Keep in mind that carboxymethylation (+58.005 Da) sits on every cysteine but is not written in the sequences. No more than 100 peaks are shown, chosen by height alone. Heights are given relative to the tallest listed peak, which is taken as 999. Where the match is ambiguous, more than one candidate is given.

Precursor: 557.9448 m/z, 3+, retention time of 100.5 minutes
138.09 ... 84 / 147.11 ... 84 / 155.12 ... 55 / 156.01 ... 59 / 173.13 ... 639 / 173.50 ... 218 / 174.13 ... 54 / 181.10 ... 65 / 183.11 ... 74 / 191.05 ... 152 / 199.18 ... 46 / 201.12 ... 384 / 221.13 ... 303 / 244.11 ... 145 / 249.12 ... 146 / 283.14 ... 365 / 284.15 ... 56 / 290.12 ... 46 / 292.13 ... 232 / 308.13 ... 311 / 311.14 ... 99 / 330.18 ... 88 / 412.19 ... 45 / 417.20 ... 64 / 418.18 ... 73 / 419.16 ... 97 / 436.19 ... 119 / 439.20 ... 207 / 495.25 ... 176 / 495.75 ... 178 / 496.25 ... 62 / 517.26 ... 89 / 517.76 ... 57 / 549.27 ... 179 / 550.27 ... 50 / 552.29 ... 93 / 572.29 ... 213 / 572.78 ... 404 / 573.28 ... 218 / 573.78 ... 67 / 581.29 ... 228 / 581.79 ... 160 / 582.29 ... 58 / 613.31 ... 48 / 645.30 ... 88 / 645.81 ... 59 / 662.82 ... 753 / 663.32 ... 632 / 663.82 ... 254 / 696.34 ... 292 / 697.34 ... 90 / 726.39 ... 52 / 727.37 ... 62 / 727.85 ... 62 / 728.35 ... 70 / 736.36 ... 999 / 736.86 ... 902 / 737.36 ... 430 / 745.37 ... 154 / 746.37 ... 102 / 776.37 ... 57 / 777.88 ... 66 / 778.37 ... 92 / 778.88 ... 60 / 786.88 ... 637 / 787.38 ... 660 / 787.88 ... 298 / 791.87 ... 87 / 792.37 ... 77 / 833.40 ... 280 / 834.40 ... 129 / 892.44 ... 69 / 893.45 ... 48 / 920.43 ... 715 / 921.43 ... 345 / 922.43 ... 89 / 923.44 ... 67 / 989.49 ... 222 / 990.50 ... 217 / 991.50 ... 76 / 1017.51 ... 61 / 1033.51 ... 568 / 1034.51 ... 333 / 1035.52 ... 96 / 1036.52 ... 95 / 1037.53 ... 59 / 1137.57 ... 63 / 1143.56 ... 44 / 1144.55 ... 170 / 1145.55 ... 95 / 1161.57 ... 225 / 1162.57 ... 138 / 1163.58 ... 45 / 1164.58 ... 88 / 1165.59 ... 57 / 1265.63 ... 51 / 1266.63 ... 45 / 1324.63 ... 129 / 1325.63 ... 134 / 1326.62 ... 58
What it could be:
- VTFYQLSHFLQCK [0.99]
Theoretical neutral mass: 1670.8127 Da
Precursor mass error: -0.1 ppm
Stretches of unproven order: none
Matched peaks: 736.36 y11++, 736.86 y11++ M+1, 662.82 y10++, 920.43 y7+, 787.38 y12++ M+1, 173.13 a2+, 786.88 y12++, 663.32 y10++ M+1, 1033.51 y8+, 737.36 y11++ M+2, 572.78 y9-NH3++, 201.12 b2+, 283.14 internal-FY-CO, 921.43 y7+ M+1, 1034.51 y8+ M+1, 308.13 y2+, 221.13 internal-TF-CO, 787.88 y12++ M+2, 696.34 y5+, 833.40 y6+, 663.82 y10++ M+2, 292.13 internal-YQ, 581.29 y9++, 1161.57 y9+, 573.28 y9-NH3++ M+1, 572.29 y9-H2O++, 439.20 internal-FYQ, 549.27 y4+, 1144.55 y9-NH3+, 581.79 y9++ M+1, 249.12 internal-TF, 1162.57 y9+ M+1, 1325.63 y10+ M+1, 1324.63 y10+, 834.40 y6+ M+1, 436.19 y3+, 311.14 internal-FY, 419.16 y3-NH3+, 1035.52 y8+ M+2, 1036.52 y8+ M+3, 1145.55 y9-NH3+ M+1, 778.37 y12-NH3++, 697.34 y5+ M+1, 922.43 y7+ M+2, 517.26 y8++, 330.18 b3-H2O+, 147.11 y1+, 183.11 b2-H2O+, 418.18 y3-H2O+, 728.35 y11-NH3++ M+1, 923.44 y7+ M+3, 573.78 y9-NH3++ M+2, 777.88 y12-H2O++, 417.20 y6++, 727.85 y11-NH3++, 778.88 y12-NH3++ M+1, 582.29 y9++ M+2, 517.76 y8++ M+1, 284.15 internal-FY-CO M+1, 174.13 a2+ M+1, 550.27 y4+ M+1, 290.12 y2-H2O+, 1163.58 y9+ M+2, 412.19 internal-TFY, 1143.56 y9-H2O+

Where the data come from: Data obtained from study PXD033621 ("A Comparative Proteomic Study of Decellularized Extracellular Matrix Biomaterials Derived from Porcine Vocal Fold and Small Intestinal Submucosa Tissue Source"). Species of origin: Sus scrofa. The study compares the proteomes of decellularized extracellular matrix (dECM) biomaterials from two porcine tissue sources. Native vocal fold tissue, vocal fold dECM, and a commercial small intestinal submucosa dECM were each analysed in six runs. Experimental condition: material: vocal fold; treatment: native (not decellularized). The protease used was trypsin. Measurements were performed with Orbitrap Fusion as the instrument.